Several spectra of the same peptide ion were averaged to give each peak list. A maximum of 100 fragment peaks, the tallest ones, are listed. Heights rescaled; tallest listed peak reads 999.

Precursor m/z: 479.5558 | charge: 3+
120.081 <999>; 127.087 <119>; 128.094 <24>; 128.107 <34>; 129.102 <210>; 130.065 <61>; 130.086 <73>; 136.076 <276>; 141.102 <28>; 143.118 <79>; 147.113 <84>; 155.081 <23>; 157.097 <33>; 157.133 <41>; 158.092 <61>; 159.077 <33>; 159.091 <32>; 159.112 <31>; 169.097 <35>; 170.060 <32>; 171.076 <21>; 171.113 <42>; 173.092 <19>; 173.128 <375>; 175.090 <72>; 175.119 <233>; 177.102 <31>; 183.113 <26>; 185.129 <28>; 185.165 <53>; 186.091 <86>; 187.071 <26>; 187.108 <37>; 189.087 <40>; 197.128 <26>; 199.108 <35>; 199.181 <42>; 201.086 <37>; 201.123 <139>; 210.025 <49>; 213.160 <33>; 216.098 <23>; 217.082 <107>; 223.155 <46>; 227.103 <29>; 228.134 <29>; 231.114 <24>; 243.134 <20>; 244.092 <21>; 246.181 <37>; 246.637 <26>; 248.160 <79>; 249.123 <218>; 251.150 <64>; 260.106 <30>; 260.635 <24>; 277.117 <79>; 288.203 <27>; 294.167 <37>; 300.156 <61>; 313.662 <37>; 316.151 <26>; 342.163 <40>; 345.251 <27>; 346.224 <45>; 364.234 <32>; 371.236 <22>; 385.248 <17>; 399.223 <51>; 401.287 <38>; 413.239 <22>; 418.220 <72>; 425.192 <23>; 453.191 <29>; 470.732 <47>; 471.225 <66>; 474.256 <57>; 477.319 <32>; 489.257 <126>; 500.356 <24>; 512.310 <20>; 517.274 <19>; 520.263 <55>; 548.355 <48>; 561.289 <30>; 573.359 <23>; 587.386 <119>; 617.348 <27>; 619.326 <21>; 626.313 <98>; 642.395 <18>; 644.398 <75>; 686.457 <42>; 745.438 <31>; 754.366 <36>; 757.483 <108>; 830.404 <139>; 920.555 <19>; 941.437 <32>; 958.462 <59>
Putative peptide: FEAMQGFHAGWR
Est. probability: 99%
Other contenders: nothing close
Mods: none; Theoretical neutral mass: 1435.6455 Da; Matched intensity: 34%; Protein match: Lactaldehyde dehydrogenase (aldA, P25553); Taxon: Escherichia coli
Peak annotations:
- imm(F), 120.081
- y(1), 175.119
- a(2), 249.123
- y(7), 830.404
- y(4), 489.257
- y(5), 626.313
- b(2), 277.117
- y(3), 418.220
- y(8)-NH3^2+, 471.225
- y(1)-NH3, 158.092
- y(8), 958.462
- y(5)^2+, 313.662
- imm(W), 159.091
- y(8)-NH3, 941.437

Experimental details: The sample analysed here came from Escherichia coli. Fragmentation type: HCD.